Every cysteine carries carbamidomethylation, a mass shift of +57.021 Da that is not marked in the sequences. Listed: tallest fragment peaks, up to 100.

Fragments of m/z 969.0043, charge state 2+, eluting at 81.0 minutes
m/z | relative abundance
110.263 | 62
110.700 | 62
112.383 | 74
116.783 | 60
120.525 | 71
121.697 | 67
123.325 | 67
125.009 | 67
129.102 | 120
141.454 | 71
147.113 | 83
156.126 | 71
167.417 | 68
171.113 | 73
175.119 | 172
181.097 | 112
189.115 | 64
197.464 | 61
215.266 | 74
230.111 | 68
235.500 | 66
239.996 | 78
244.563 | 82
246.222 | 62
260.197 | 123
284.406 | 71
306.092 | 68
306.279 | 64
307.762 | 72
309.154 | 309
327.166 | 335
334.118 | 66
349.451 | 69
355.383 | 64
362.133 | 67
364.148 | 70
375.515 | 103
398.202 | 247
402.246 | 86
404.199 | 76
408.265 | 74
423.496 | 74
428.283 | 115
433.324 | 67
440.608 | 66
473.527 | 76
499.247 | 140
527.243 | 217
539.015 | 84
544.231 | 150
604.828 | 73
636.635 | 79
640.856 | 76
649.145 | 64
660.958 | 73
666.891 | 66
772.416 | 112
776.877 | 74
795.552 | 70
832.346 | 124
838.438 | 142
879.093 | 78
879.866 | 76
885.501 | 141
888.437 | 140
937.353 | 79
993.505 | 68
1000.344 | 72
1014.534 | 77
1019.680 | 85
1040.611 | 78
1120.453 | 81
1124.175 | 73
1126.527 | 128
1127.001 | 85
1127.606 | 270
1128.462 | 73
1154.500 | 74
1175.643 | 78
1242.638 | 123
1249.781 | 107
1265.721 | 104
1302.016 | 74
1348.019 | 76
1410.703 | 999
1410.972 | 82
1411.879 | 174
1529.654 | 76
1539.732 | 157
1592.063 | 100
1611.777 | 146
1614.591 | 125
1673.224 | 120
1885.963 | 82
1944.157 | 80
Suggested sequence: PTQAEPADLELLQELNR
ID confidence: 0.90
Modified residues: none; Chemical formula: C83H137N23O30; Precursor error: +2.0 ppm; Cleavages seen: 7 of 16; Measured neutral mass: 1935.994 Da
Ions assigned:
* 171.113 = a2
* 175.119 = y1
* 181.097 = b2-H2O
* 309.154 = b3-H2O
* 327.166 = b3
* 398.202 = b4
* 402.246 = y3
* 499.247 = a5
* 527.243 = b5
* 772.416 = y6
* 885.501 = y7

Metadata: The sample material stems from Homo sapiens. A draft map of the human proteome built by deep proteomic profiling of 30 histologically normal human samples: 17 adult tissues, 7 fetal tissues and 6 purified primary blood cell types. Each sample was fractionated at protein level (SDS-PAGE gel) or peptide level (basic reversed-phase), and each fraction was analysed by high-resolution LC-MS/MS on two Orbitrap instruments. Sample details: clinical group: histologically normal; time: adult; material: CD8+ T cells; extract: basic reversed-phase peptide fractionation; method: basic reversed-phase fractionation, LTQ Orbitrap Elite; fraction: 22. The experiment used HCD for fragmentation.